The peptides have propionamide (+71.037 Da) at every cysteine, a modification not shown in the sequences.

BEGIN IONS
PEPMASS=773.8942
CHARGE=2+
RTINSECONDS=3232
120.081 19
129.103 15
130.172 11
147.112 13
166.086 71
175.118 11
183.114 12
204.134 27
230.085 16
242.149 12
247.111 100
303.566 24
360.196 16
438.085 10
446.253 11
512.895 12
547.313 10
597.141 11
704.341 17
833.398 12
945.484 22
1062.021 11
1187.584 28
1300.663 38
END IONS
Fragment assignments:
y1 +K: 147.112
y2 +G: 204.134
y4 +LE: 446.253
y6 +EE: 704.341
y8 +LQ: 945.484
y10 +NQ: 1187.584
y11 +I: 1300.663
b2 +VM(ox): 247.111
b3 +I: 360.196
y1-H2O: 129.103
int(QL): 242.149
Best match: VM(ox)INQLQEELEGK
How sure: firm
Molecular formula: C65H111N17O24S
Monoisotopic mass: 1545.7709 Da
Mass error: +1.9 ppm
Backbone bonds with an ion: 7 of 12
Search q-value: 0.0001
Source protein: Golgin A4 (GOLGA4, A0A3Q1N365)
Measured neutral mass: 1545.774 Da
Order not shown by the fragments: V1-M2, N4-Q5, L6-Q7, L10-E11

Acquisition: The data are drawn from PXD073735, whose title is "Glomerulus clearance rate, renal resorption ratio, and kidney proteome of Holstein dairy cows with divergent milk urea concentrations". Taxonomy: Bos taurus. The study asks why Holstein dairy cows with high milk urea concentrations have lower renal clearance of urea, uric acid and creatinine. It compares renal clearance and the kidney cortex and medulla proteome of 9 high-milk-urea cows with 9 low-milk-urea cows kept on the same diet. Sample details: strain: German Holstein; material: kidney cortex and medulla; medium: total mixed ration, 15% crude protein. Protein digestion was performed with trypsin. Acquisition instrument: Q Exactive HF.